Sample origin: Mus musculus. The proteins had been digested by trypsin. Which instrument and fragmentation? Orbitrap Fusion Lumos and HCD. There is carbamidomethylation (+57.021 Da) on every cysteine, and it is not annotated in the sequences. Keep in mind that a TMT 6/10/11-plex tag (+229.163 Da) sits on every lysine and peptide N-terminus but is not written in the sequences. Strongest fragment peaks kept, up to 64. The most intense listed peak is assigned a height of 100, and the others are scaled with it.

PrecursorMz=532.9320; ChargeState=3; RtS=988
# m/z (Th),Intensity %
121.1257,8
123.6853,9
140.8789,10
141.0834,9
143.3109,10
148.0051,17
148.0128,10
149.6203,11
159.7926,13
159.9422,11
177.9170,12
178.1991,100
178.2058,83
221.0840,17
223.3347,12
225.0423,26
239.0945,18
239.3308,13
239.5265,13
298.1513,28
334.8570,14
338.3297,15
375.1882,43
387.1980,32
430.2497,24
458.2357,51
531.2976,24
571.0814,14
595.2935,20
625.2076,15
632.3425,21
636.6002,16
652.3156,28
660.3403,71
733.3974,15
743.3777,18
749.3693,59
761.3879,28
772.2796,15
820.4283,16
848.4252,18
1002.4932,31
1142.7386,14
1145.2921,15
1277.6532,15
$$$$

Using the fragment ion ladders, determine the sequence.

The precursor ion at m/z 532.9320 carries charge 3+, so its neutral mass is 1595.774 Da.

From a start of water plus a proton (19.018), the y ions read from the C-terminal end:
y ion 387.1980: +368.1802 = an open gap
y ion 458.2357: +71.0377 = A
y ion 595.2935: +137.0578 = H
y ion 652.3156: +57.0221 = G
y ion 749.3693: +97.0537 = P
Step from the final y ion to the whole peptide (MH+): 847.41 = an open gap

b series from the N-terminal end, starting value H+ (1.007):
b2 430.2497: +429.2424 = maybe A + E, after taking off the terminal +229.16; order not shown
b3 531.2976: +101.0479 = T
b4 660.3403: +129.0427 = E
b5 761.3879: +101.0476 = T
b6 848.4252: +87.0373 = S
b8 1002.4932: +154.0680 = maybe G + P; order not shown

The steps fix [429.2424]TETSPGHA[368.1802], where a mass stands for residues that they leave open.

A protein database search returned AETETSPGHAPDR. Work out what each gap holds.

The gap of 429.2424 is [+229.1629]-AE, calculated 429.243.
The gap of 368.1802 is PDR, calculated 368.181.
Calculated mass 1595.774 Da; observed 1595.774 Da.

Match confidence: 0.99
Labelled peaks: 298.1513 y(5)++, 375.1882 y(7)++, 387.1980 y(3), 430.2497 b(2), 458.2357 y(4), 531.2976 b(3), 595.2935 y(5), 632.3425 a(4), 652.3156 y(6), 660.3403 b(4), 733.3974 a(5), 743.3777 b(5)-H2O, 749.3693 y(7), 761.3879 b(5), 820.4283 a(6), 848.4252 b(6), 1002.4932 b(8)